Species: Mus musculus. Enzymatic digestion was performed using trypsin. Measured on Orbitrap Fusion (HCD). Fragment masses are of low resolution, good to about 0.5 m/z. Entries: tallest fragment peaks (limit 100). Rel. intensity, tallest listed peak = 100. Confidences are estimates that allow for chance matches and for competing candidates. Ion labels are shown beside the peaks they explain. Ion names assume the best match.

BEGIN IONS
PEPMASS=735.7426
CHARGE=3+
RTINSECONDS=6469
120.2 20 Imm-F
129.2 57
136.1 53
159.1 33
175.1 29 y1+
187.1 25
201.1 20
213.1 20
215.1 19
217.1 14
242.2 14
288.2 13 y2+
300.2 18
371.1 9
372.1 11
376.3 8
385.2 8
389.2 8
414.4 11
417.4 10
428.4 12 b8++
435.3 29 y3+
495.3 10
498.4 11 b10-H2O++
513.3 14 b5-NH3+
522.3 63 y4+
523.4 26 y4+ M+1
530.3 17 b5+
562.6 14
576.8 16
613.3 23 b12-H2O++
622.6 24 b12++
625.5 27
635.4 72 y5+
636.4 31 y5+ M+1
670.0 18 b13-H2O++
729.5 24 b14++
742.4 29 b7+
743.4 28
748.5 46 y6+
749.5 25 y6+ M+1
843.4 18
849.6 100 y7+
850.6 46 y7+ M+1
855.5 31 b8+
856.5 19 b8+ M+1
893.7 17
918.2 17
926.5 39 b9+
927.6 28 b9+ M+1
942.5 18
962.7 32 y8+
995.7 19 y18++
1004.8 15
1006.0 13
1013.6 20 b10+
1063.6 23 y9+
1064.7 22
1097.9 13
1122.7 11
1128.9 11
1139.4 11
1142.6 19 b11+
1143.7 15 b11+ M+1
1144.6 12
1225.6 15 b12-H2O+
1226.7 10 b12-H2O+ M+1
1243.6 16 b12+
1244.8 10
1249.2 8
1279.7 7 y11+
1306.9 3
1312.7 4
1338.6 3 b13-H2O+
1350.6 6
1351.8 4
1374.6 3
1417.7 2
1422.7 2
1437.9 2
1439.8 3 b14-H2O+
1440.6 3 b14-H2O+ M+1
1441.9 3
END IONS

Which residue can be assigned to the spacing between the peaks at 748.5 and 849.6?
The spacing of 101.1 matches threonine (T), whose residue mass is 101.0.

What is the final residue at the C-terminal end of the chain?
Arginine (R)

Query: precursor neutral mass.
In daltons, 2204.206, from (m/z − 1.00728) × 3.

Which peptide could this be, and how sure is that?
KSLSNPDIASETLTLLSFLR
Confidence: confident, 99%